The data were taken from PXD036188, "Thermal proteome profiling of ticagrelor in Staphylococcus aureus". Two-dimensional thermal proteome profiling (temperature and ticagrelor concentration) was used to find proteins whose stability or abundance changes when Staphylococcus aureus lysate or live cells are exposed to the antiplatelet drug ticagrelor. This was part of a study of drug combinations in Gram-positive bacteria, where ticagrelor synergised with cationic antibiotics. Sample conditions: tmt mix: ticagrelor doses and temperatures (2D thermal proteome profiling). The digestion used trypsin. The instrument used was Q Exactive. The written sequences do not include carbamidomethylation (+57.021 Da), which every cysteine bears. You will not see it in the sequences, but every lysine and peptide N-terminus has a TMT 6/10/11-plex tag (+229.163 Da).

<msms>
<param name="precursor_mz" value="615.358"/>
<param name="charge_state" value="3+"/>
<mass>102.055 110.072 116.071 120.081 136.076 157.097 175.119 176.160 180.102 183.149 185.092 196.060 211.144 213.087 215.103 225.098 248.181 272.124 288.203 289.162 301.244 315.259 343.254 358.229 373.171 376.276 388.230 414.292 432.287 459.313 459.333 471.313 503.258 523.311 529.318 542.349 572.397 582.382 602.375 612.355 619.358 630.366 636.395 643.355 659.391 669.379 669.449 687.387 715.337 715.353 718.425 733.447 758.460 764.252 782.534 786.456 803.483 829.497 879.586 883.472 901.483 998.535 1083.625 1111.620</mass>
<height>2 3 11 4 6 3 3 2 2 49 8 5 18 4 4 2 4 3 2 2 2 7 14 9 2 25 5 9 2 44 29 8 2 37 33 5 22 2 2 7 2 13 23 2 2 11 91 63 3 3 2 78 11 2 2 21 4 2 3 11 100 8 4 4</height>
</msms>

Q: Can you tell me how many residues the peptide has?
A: 13 residues in total.

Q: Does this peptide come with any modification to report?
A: Yes, the peptide carries oxidation on M12.

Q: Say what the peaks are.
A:
* 376.276 = y1 +K
* 523.311 = y2 +M[+15.9949]
* 636.395 = y3 +L
* 733.447 = y4 +P
* 343.254 = b1 +I
* 414.292 = b2 +A
* 529.318 = b3 +D
* 630.366 = b4 +T
* 687.387 = b5 +G
* 786.456 = b6 +V
* 901.483 = b7 +D
* 998.535 = b8 +P
* 1111.620 = b9 +L
* 459.313 = y2-CH4SO
* 572.397 = y3-CH4SO
* 669.449 = y4-CH4SO
* 782.534 = y5-CH4SO
* 879.586 = y6-CH4SO
* 612.355 = b4-H2O
* 669.379 = b5-H2O
* 883.472 = b7-H2O
* 315.259 = a1
* 602.375 = a4
* 659.391 = a5
* 758.460 = a6
* 1083.625 = a9
* 157.097 = internal-GV
* 183.149 = internal-PL-CO
* 185.092 = internal-DP-CO
* 211.144 = internal-PL
* 213.087 = internal-DP
* 215.103 = internal-VD
* 272.124 = internal-GVD
* 373.171 = internal-DTGV

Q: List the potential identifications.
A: IADTGVDPLPLM[+15.9949]K
Est. probability: 99%

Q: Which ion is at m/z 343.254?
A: The ion observed at m/z 343.254 is b1. It represents the first residue (I), charge 1+.